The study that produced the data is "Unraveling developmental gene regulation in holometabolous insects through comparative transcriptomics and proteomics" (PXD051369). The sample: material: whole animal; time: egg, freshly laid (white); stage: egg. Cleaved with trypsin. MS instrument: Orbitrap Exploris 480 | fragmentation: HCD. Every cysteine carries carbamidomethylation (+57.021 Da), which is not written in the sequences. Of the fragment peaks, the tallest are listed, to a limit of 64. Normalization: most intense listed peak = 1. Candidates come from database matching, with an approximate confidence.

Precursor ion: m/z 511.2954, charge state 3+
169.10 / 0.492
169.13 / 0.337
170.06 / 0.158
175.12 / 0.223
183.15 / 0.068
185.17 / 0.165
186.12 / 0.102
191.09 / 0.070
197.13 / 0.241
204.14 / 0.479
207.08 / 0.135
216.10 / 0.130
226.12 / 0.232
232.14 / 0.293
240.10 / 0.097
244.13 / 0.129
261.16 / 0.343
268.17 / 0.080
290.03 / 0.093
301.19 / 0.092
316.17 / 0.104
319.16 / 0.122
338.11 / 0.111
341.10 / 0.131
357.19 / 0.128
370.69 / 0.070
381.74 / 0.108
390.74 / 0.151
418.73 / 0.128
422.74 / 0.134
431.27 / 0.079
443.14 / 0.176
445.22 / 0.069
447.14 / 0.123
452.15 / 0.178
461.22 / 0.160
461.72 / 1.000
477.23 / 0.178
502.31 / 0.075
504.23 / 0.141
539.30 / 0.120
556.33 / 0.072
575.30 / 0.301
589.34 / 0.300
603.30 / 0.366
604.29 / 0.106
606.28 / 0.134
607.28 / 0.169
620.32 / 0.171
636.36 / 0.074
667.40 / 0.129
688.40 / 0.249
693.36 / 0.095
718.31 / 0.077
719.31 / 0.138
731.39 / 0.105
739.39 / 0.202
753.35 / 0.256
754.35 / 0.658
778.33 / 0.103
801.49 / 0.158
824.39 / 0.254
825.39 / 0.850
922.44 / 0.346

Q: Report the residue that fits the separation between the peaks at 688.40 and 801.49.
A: The match is leucine or isoleucine (L/I): gap 113.09, residue mass 113.08.

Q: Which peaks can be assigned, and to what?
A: y2 +NK (261.16); y4 +GI (431.27); y5 +A (502.31); y6 +S (589.34); y7 +V (688.40); y8 +L (801.49); b3 +RAE (357.19); b4 +M[+15.9949] (504.23); b5 +V (603.30); b6 +K (731.39); b7²⁺ +L (422.74); b12²⁺ (636.36); y2-NH3 (244.13); b5-CH4SO (539.30); b6-CH4SO (667.40); a5 (575.30)

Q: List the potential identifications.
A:
- RAEM[+15.9949]VKLVSAGINK - 99%
Probable second peptide in the scan: VPAFESADGK [z=2] - b2 (197.13); y2 (204.14); b3 (268.17); y3 (319.16); y5 (477.23); y6 (606.28); y7 (753.35); y8 (824.39)